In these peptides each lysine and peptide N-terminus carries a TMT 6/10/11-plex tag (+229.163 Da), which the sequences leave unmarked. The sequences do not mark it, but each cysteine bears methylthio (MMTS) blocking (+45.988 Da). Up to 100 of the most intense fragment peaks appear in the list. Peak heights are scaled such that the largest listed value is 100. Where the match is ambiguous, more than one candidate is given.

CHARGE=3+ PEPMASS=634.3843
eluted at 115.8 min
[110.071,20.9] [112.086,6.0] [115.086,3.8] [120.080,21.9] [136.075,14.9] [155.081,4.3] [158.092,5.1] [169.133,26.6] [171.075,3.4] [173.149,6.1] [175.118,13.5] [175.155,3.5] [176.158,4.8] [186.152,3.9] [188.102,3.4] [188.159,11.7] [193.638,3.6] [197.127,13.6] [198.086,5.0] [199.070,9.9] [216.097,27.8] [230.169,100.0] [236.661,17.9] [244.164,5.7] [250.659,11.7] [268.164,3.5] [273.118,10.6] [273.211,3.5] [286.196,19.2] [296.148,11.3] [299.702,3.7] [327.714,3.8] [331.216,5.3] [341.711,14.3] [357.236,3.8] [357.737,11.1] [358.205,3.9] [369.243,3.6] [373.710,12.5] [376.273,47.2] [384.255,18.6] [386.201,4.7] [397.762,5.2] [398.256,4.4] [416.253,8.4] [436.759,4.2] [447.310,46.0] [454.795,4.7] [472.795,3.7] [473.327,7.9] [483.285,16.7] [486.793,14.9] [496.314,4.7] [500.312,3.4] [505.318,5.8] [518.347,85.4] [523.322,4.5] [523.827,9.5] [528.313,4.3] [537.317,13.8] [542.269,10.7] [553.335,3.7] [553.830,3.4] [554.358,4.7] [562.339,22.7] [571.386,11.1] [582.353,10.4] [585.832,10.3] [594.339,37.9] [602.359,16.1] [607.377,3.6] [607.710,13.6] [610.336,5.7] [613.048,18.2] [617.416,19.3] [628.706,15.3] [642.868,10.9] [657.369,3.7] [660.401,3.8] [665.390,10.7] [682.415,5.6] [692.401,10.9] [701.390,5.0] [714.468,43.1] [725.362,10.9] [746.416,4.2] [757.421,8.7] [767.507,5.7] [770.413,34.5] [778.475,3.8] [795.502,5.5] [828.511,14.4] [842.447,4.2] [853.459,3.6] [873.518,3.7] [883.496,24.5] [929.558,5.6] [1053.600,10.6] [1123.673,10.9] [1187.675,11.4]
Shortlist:
  RNVM[Oxidation]ILTNPVAAK	99%
Chemical formula: C78[13C]8H151N21[15N]2O22S; Monoisotopic mass: 1900.1334 Da; Precursor mass error: -1.2 ppm; Matched intensity: 50%; Cleavages seen: 10 of 12; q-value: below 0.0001; Stretches of unproven order: V3-M4
Peak annotations:
ion	m/z
y1 +K	376.273
y2 +A	447.310
y3 +A	518.347
y4 +V	617.416
y5 +P	714.468
y5^2+	357.737
y6 +N	828.511
y7 +T	929.558
b1^2+ +R	193.638
b2 +N	500.312
b2^2+	250.659
b4 +VM[Oxidation]	746.416
b4^2+	373.710
b6^2+ +IL	486.793
b7^2+ +T	537.317
b8 +N	1187.675
b8^2+	594.339
b9^2+ +P	642.868
b10^2+ +V	692.401
b2-NH3	483.285
b3-NH3	582.353
b4-CH4SO	682.415
b5-CH4SO	795.502
b7-H2O^2+	528.313
b8-CH4SO	1123.673
b8-NH3^2+	585.832
a3	571.386
p-CH4SO^3+	613.048
p-NH3^3+	628.706
int(PVA)	268.164
imm R-NH3	112.086
whole tag	230.169

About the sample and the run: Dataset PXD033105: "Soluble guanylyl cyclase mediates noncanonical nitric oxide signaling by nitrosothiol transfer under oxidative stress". Species in the dataset: Mus musculus and Rattus norvegicus. Proteins were proteolysed with trypsin. The data come from Q Exactive HF.